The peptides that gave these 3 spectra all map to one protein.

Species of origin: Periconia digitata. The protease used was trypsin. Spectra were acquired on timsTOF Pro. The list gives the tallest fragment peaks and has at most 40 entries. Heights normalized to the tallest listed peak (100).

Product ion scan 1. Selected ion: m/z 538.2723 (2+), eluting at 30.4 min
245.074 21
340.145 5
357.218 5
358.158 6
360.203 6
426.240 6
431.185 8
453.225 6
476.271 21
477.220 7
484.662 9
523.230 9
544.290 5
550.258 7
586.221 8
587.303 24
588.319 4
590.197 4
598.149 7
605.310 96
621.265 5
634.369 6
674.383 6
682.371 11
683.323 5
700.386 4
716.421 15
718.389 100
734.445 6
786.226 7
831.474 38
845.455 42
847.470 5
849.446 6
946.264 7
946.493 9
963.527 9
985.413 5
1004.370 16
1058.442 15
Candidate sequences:
#1 EDILETLDK, almost certain, 99%
Fragment ions:
245.074 21 b2
340.145 5 b3-18
357.218 5 ?
358.158 6 b3
360.203 6 ?
426.240 6 ?
431.185 8 ?
453.225 6 b4-18
476.271 21 y4
477.220 7 ?
484.662 9 ?
523.230 9 ?
544.290 5 ?
550.258 7 ?
586.221 8 ?
587.303 24 y5-18
588.319 4 ?
590.197 4 ?
598.149 7 ?
605.310 96 y5
621.265 5 ?
634.369 6 ?
674.383 6 ?
682.371 11 ?
683.323 5 b6-18
700.386 4 y6-18
716.421 15 ?
718.389 100 y6
734.445 6 ?
786.226 7 ?
831.474 38 y7
845.455 42 ?
847.470 5 ?
849.446 6 ?
946.264 7 ?
946.493 9 y8
963.527 9 ?
985.413 5 ?
1004.370 16 ?
1058.442 15 ?

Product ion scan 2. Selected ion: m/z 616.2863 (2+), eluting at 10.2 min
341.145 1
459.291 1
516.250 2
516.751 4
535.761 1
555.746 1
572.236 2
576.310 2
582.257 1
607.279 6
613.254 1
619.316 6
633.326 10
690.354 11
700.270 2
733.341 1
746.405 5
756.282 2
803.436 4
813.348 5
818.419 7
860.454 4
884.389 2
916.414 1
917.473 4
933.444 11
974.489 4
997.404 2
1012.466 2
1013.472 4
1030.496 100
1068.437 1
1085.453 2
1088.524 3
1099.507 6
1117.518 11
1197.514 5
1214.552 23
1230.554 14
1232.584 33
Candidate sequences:
#1 NSPDQAC[Carbamidomethyl]QLAK, almost certain, 99%
Fragment ions:
341.145 1 int. PDQ
459.291 1 y4
516.250 2 ?
516.751 4 ?
535.761 1 ?
555.746 1 ?
572.236 2 ?
576.310 2 ?
582.257 1 ?
607.279 6 parent-18(2+)
613.254 1 b6
619.316 6 y5
633.326 10 ?
690.354 11 y6
700.270 2 int. PDQAC[Carbamidomethyl]Q
733.341 1 ?
746.405 5 ?
756.282 2 ?
803.436 4 ?
813.348 5 ?
818.419 7 y7
860.454 4 ?
884.389 2 ?
916.414 1 y8-17
917.473 4 ?
933.444 11 y8
974.489 4 ?
997.404 2 b9-17
1012.466 2 y9-18
1013.472 4 y9-17
1030.496 100 y9
1068.437 1 b10-17
1085.453 2 b10
1088.524 3 ?
1099.507 6 y10-18
1117.518 11 y10
1197.514 5 ?
1214.552 23 ?
1230.554 14 ?
1232.584 33 ?

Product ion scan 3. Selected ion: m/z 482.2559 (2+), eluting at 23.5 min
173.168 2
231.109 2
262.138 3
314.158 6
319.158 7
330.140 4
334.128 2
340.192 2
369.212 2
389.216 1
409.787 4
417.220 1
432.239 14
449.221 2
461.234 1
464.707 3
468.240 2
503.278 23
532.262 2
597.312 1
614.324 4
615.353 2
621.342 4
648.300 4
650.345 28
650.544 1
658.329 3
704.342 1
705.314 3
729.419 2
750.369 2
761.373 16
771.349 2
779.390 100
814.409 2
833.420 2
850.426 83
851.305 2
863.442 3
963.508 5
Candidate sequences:
#1 LAEFAIGDK, almost certain, 99%
Fragment ions:
173.168 2 ?
231.109 2 ?
262.138 3 y2
314.158 6 ?
319.158 7 y3
330.140 4 ?
334.128 2 ?
340.192 2 ?
369.212 2 ?
389.216 1 int. FAIG
409.787 4 ?
417.220 1 ?
432.239 14 y4
449.221 2 ?
461.234 1 b4
464.707 3 ?
468.240 2 ?
503.278 23 y5
532.262 2 ?
597.312 1 ?
614.324 4 ?
615.353 2 ?
621.342 4 ?
648.300 4 ?
650.345 28 y6
650.544 1 ?
658.329 3 ?
704.342 1 ?
705.314 3 ?
729.419 2 ?
750.369 2 ?
761.373 16 y7-18
771.349 2 ?
779.390 100 y7
814.409 2 ?
833.420 2 ?
850.426 83 y8
851.305 2 ?
863.442 3 ?
963.508 5 parent

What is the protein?
14-3-3 domain-containing protein (PDIGIT_LOCUS12876, A0A9W4UN16).

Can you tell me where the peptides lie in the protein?
EDILETLDK (97-105), LAEFAIGDK (131-139), NSPDQACQLAK (185-195).

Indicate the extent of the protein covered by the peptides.
11% (29 of 268 residues).